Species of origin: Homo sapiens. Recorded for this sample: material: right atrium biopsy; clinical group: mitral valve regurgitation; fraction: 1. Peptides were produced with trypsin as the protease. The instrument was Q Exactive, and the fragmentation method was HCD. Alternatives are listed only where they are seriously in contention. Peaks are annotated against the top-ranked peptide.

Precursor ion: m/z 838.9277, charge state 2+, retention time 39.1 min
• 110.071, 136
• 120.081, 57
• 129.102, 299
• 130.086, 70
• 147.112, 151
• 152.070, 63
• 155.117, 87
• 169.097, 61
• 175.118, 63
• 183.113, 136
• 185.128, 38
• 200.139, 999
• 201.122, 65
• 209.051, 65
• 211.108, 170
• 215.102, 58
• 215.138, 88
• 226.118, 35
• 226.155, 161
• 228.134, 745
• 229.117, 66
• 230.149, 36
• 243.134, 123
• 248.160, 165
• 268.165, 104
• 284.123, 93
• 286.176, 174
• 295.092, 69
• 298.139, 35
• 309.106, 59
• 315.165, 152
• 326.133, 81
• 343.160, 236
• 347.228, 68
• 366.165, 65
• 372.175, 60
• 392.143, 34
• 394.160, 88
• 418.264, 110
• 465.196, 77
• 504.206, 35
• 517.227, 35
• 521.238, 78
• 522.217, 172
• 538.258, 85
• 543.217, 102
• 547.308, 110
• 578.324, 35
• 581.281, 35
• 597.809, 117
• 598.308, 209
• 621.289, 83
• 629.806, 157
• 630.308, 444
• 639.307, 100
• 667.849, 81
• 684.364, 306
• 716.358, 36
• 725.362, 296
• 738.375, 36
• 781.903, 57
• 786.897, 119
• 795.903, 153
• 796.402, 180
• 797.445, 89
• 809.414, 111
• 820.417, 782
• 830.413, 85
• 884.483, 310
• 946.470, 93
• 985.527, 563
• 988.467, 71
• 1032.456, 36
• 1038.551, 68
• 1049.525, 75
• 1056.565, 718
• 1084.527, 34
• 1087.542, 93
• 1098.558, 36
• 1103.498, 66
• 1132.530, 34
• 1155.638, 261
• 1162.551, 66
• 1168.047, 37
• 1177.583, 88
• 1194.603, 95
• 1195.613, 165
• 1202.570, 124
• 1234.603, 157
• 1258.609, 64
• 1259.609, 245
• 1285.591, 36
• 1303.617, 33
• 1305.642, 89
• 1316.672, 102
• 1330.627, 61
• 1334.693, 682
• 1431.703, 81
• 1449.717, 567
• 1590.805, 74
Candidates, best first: no confident match